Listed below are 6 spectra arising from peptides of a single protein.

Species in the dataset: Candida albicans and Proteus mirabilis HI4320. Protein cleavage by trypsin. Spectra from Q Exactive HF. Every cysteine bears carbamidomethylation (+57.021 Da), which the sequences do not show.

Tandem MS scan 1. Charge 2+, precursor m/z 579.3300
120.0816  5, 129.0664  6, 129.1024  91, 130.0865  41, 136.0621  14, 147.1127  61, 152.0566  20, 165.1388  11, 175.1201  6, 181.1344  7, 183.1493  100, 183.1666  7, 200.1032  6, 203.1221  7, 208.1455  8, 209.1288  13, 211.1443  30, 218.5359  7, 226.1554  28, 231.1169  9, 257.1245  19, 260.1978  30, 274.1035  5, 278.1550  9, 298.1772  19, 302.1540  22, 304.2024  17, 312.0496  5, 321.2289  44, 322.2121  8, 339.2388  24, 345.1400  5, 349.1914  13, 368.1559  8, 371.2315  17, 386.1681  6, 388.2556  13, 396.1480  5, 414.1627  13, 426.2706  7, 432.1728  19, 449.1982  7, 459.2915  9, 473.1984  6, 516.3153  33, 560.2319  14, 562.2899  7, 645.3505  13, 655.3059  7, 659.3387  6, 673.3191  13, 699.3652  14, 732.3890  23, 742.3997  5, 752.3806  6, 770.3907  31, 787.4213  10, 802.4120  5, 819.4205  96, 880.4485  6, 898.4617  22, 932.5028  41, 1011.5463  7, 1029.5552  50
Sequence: KPISSEGAQIK
Confidence in the match: near certain
Could also be: none
Peaks accounted for:
120.0816  5 (unknown), 129.0664  6 (internal GA), 129.1024  91 (y1-H2O+), 130.0865  41 (y1-NH3+), 136.0621  14 (unknown), 147.1127  61 (y1+), 152.0566  20 (unknown), 165.1388  11 (unknown), 175.1201  6 (unknown), 181.1344  7 (unknown), 183.1493  100 (internal PI-CO), 183.1666  7 (unknown), 200.1032  6 (internal AQ), 203.1221  7 (unknown), 208.1455  8 (b2-H2O+), 209.1288  13 (b2-NH3+), 211.1443  30 (internal PI), 218.5359  7 (unknown), 226.1554  28 (b2+), 231.1169  9 (unknown), 257.1245  19 (internal GAQ), 260.1978  30 (y2+), 274.1035  5 (internal SEG), 278.1550  9 (unknown), 298.1772  19 (internal PIS), 302.1540  22 (unknown), 304.2024  17 (unknown), 312.0496  5 (unknown), 321.2289  44 (b3-H2O+), 322.2121  8 (b3-NH3+), 339.2388  24 (b3+), 345.1400  5 (internal SEGA), 349.1914  13 (unknown), 368.1559  8 (unknown), 371.2315  17 (y3-NH3+), 386.1681  6 (internal EGAQ), 388.2556  13 (y3+), 396.1480  5 (unknown), 414.1627  13 (unknown), 426.2706  7 (b4+), 432.1728  19 (unknown), 449.1982  7 (unknown), 459.2915  9 (y4+), 473.1984  6 (unknown), 516.3153  33 (y5+), 560.2319  14 (unknown), 562.2899  7 (unknown), 645.3505  13 (y6+), 655.3059  7 (unknown), 659.3387  6 (unknown), 673.3191  13 (unknown), 699.3652  14 (b7+), 732.3890  23 (y7+), 742.3997  5 (unknown), 752.3806  6 (unknown), 770.3907  31 (unknown), 787.4213  10 (unknown), 802.4120  5 (unknown), 819.4205  96 (y8+), 880.4485  6 (b9-H2O+), 898.4617  22 (b9+), 932.5028  41 (y9+), 1011.5463  7 (b10+), 1029.5552  50 (y10+)

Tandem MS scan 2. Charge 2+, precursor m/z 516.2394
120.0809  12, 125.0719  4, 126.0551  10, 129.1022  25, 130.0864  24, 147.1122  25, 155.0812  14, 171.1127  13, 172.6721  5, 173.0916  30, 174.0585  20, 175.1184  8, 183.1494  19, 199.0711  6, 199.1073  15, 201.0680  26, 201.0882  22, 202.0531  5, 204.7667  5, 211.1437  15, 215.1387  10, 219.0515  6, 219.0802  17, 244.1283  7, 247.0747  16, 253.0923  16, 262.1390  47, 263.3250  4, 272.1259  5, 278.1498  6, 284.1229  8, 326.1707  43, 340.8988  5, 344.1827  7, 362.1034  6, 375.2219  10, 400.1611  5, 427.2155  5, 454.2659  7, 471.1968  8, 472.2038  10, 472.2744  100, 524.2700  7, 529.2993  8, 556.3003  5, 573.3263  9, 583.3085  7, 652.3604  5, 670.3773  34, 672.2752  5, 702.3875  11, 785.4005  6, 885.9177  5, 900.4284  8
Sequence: MDDPTPLDK
Confidence in the match: near certain
Could also be: none
Peaks accounted for:
120.0809  12 (unknown), 125.0719  4 (unknown), 126.0551  10 (unknown), 129.1022  25 (y1-H2O+), 130.0864  24 (y1-NH3+), 147.1122  25 (y1+), 155.0812  14 (unknown), 171.1127  13 (internal PT-CO), 172.6721  5 (unknown), 173.0916  30 (unknown), 174.0585  20 (unknown), 175.1184  8 (unknown), 183.1494  19 (internal PL-CO), 199.0711  6 (unknown), 199.1073  15 (internal PT), 201.0680  26 (unknown), 201.0882  22 (unknown), 202.0531  5 (unknown), 204.7667  5 (unknown), 211.1437  15 (internal PL), 215.1387  10 (unknown), 219.0515  6 (unknown), 219.0802  17 (a2+), 244.1283  7 (y2-H2O+), 247.0747  16 (b2+), 253.0923  16 (unknown), 262.1390  47 (y2+), 263.3250  4 (unknown), 272.1259  5 (unknown), 278.1498  6 (unknown), 284.1229  8 (unknown), 326.1707  43 (internal PLD), 340.8988  5 (unknown), 344.1827  7 (unknown), 362.1034  6 (b3+), 375.2219  10 (y3+), 400.1611  5 (unknown), 427.2155  5 (internal TPLD), 454.2659  7 (y4-H2O+), 471.1968  8 (unknown), 472.2038  10 (unknown), 472.2744  100 (y4+), 524.2700  7 (internal PTPLD), 529.2993  8 (unknown), 556.3003  5 (y5-NH3+), 573.3263  9 (y5+), 583.3085  7 (unknown), 652.3604  5 (y6-H2O+), 670.3773  34 (y6+), 672.2752  5 (unknown), 702.3875  11 (unknown), 785.4005  6 (y7+), 885.9177  5 (unknown), 900.4284  8 (y8+)

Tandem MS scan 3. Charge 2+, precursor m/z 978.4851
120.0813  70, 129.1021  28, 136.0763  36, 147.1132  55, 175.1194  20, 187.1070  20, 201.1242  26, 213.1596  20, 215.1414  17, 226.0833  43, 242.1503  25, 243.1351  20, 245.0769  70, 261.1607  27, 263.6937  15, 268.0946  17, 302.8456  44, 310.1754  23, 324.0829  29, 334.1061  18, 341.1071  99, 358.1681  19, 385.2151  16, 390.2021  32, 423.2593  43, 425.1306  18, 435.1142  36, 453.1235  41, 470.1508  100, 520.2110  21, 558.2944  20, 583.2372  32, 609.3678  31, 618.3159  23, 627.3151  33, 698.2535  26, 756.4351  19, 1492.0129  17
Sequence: (-17.03)-QNDEIDLFELFSVLYK
Confidence in the match: near certain
Could also be: none
Peaks accounted for:
120.0813  70 (imm(F)), 129.1021  28 (y1-H2O+), 136.0763  36 (imm(Y)), 147.1132  55 (y1+), 175.1194  20 (unknown), 187.1070  20 (internal SV), 201.1242  26 (unknown), 213.1596  20 (internal VL), 215.1414  17 (unknown), 226.0833  43 (b2+), 242.1503  25 (unknown), 243.1351  20 (internal EI), 245.0769  70 (internal DE), 261.1607  27 (internal LF), 263.6937  15 (unknown), 268.0946  17 (unknown), 302.8456  44 (unknown), 310.1754  23 (y2+), 324.0829  29 (b3-NH3+), 334.1061  18 (unknown), 341.1071  99 (b3+), 358.1681  19 (unknown), 385.2151  16 (unknown), 390.2021  32 (internal LFE), 423.2593  43 (y3+), 425.1306  18 (unknown), 435.1142  36 (unknown), 453.1235  41 (b4-NH3+), 470.1508  100 (b4+), 520.2110  21 (unknown), 558.2944  20 (unknown), 583.2372  32 (b5+), 609.3678  31 (y5+), 618.3159  23 (unknown), 627.3151  33 (unknown), 698.2535  26 (b6+), 756.4351  19 (y6+), 1492.0129  17 (unknown)

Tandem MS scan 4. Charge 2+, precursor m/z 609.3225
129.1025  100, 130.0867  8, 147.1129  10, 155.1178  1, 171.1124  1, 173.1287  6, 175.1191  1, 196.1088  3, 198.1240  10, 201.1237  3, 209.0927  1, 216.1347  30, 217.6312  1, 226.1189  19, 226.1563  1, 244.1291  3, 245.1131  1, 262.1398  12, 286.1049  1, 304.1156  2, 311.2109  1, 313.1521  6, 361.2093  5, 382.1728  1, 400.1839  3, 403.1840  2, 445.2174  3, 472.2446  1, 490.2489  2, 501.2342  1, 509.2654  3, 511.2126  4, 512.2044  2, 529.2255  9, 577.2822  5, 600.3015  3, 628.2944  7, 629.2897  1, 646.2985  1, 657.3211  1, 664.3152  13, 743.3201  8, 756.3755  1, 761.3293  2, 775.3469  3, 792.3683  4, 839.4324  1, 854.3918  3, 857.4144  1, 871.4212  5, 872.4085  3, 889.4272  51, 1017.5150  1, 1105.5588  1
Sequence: LSKPQSSEVDK
Confidence in the match: near certain
Could also be: none
Peaks accounted for:
129.1025  100 (y1-H2O+), 130.0867  8 (y1-NH3+), 147.1129  10 (y1+), 155.1178  1 (unknown), 171.1124  1 (unknown), 173.1287  6 (a2+), 175.1191  1 (unknown), 196.1088  3 (unknown), 198.1240  10 (unknown), 201.1237  3 (b2+), 209.0927  1 (unknown), 216.1347  30 (unknown), 217.6312  1 (unknown), 226.1189  19 (unknown), 226.1563  1 (unknown), 244.1291  3 (y2-H2O+), 245.1131  1 (y2-NH3+), 262.1398  12 (y2+), 286.1049  1 (internal SSE-H2O), 304.1156  2 (internal SSE), 311.2109  1 (b3-H2O+), 313.1521  6 (internal PQS), 361.2093  5 (y3+), 382.1728  1 (unknown), 400.1839  3 (internal PQSS), 403.1840  2 (internal SSEV), 445.2174  3 (y8++), 472.2446  1 (y4-H2O+), 490.2489  2 (y4+), 501.2342  1 (unknown), 509.2654  3 (y9++), 511.2126  4 (unknown), 512.2044  2 (unknown), 529.2255  9 (internal PQSSE), 577.2822  5 (y5+), 600.3015  3 (unknown), 628.2944  7 (internal PQSSEV), 629.2897  1 (unknown), 646.2985  1 (y6-H2O+), 657.3211  1 (unknown), 664.3152  13 (y6+), 743.3201  8 (unknown), 756.3755  1 (unknown), 761.3293  2 (unknown), 775.3469  3 (y7-NH3+), 792.3683  4 (y7+), 839.4324  1 (b8-H2O+), 854.3918  3 (unknown), 857.4144  1 (unknown), 871.4212  5 (y8-H2O+), 872.4085  3 (y8-NH3+), 889.4272  51 (y8+), 1017.5150  1 (y9+), 1105.5588  1 (unknown)

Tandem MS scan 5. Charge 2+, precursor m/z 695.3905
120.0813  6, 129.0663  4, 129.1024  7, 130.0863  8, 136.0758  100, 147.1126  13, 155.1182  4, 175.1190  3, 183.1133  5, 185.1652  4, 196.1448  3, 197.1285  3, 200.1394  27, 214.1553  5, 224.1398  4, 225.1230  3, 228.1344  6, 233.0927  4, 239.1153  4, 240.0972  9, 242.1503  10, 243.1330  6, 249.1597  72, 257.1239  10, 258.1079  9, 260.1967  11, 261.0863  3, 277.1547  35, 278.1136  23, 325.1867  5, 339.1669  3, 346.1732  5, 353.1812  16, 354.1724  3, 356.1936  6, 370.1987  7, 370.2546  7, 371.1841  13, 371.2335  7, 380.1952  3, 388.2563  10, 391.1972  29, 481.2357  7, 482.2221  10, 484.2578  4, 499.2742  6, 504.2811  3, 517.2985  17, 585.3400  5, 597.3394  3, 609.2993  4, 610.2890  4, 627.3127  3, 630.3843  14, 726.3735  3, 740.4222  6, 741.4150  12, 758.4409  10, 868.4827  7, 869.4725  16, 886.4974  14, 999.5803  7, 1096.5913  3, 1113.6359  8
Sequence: LYNIQQLEQIK
Confidence in the match: near certain
Could also be: none
Peaks accounted for:
120.0813  6 (unknown), 129.0663  4 (unknown), 129.1024  7 (y1-H2O+), 130.0863  8 (y1-NH3+), 136.0758  100 (imm(Y)), 147.1126  13 (y1+), 155.1182  4 (unknown), 175.1190  3 (unknown), 183.1133  5 (unknown), 185.1652  4 (unknown), 196.1448  3 (unknown), 197.1285  3 (unknown), 200.1394  27 (internal NI-CO), 214.1553  5 (internal IQ-CO), 224.1398  4 (unknown), 225.1230  3 (internal LE-H2O), 228.1344  6 (internal NI), 233.0927  4 (unknown), 239.1153  4 (unknown), 240.0972  9 (internal EQ-H2O), 242.1503  10 (internal IQ), 243.1330  6 (internal LE), 249.1597  72 (a2+), 257.1239  10 (internal QQ), 258.1079  9 (internal EQ), 260.1967  11 (y2+), 261.0863  3 (unknown), 277.1547  35 (b2+), 278.1136  23 (internal YN), 325.1867  5 (unknown), 339.1669  3 (unknown), 346.1732  5 (unknown), 353.1812  16 (unknown), 354.1724  3 (unknown), 356.1936  6 (internal NIQ), 370.1987  7 (unknown), 370.2546  7 (unknown), 371.1841  13 (unknown), 371.2335  7 (unknown), 380.1952  3 (unknown), 388.2563  10 (y3+), 391.1972  29 (b3+), 481.2357  7 (unknown), 482.2221  10 (unknown), 484.2578  4 (unknown), 499.2742  6 (unknown), 504.2811  3 (b4+), 517.2985  17 (y4+), 585.3400  5 (unknown), 597.3394  3 (unknown), 609.2993  4 (unknown), 610.2890  4 (unknown), 627.3127  3 (unknown), 630.3843  14 (y5+), 726.3735  3 (unknown), 740.4222  6 (unknown), 741.4150  12 (y6-NH3+), 758.4409  10 (y6+), 868.4827  7 (y7-H2O+), 869.4725  16 (y7-NH3+), 886.4974  14 (y7+), 999.5803  7 (y8+), 1096.5913  3 (y9-NH3+), 1113.6359  8 (y9+)

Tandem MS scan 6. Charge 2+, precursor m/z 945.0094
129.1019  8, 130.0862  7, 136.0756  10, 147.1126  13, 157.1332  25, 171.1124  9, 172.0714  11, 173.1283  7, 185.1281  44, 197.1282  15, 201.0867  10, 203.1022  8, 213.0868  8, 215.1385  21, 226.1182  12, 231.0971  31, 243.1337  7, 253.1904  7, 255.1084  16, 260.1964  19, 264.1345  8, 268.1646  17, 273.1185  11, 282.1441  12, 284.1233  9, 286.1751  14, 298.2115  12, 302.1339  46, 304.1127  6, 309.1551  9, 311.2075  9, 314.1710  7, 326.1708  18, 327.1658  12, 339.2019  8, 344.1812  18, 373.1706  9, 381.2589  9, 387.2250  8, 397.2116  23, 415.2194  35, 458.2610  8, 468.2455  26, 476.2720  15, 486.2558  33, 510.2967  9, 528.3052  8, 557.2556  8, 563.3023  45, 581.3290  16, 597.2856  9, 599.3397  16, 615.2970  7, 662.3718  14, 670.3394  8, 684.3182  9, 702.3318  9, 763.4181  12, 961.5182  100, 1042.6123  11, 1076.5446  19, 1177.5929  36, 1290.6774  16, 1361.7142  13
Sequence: LAITEAITDPTTVSSELK
Confidence in the match: near certain
Could also be: none
Peaks accounted for:
129.1019  8 (y1-H2O+), 130.0862  7 (y1-NH3+), 136.0756  10 (unknown), 147.1126  13 (y1+), 157.1332  25 (a2+), 171.1124  9 (unknown), 172.0714  11 (unknown), 173.1283  7 (unknown), 185.1281  44 (b2+), 197.1282  15 (internal IT-H2O), 201.0867  10 (internal EA), 203.1022  8 (internal TT), 213.0868  8 (internal DP), 215.1385  21 (internal IT), 226.1182  12 (unknown), 231.0971  31 (internal TE), 243.1337  7 (internal EL), 253.1904  7 (unknown), 255.1084  16 (unknown), 260.1964  19 (y2+), 264.1345  8 (unknown), 268.1646  17 (internal AIT-H2O), 273.1185  11 (unknown), 282.1441  12 (unknown), 284.1233  9 (internal TEA-H2O), 286.1751  14 (internal AIT), 298.2115  12 (b3+), 302.1339  46 (internal TEA), 304.1127  6 (internal SSE), 309.1551  9 (unknown), 311.2075  9 (unknown), 314.1710  7 (internal EAI), 326.1708  18 (internal ITE-H2O), 327.1658  12 (unknown), 339.2019  8 (unknown), 344.1812  18 (internal ITE), 373.1706  9 (unknown), 381.2589  9 (unknown), 387.2250  8 (unknown), 397.2116  23 (unknown), 415.2194  35 (internal AITE), 458.2610  8 (y4-H2O+), 468.2455  26 (unknown), 476.2720  15 (y4+), 486.2558  33 (internal PTTVS), 510.2967  9 (b5-H2O+), 528.3052  8 (b5+), 557.2556  8 (unknown), 563.3023  45 (y5+), 581.3290  16 (b6-H2O+), 597.2856  9 (unknown), 599.3397  16 (b6+), 615.2970  7 (unknown), 662.3718  14 (y6+), 670.3394  8 (unknown), 684.3182  9 (unknown), 702.3318  9 (unknown), 763.4181  12 (y7+), 961.5182  100 (y9+), 1042.6123  11 (unknown), 1076.5446  19 (y10+), 1177.5929  36 (y11+), 1290.6774  16 (y12+), 1361.7142  13 (y13+)

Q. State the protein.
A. O-antigen chain length determinant (wzz, B4F1Q0, Proteus mirabilis).

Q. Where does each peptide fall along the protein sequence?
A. LSKPQSSEVDK (5-15), QNDEIDLFELFSVLYK (25-40), MDDPTPLDK (136-144), KPISSEGAQIK (256-266), LAITEAITDPTTVSSELK (284-301), LYNIQQLEQIK (304-314).

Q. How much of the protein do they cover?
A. 76 of 372 residues; coverage 20%.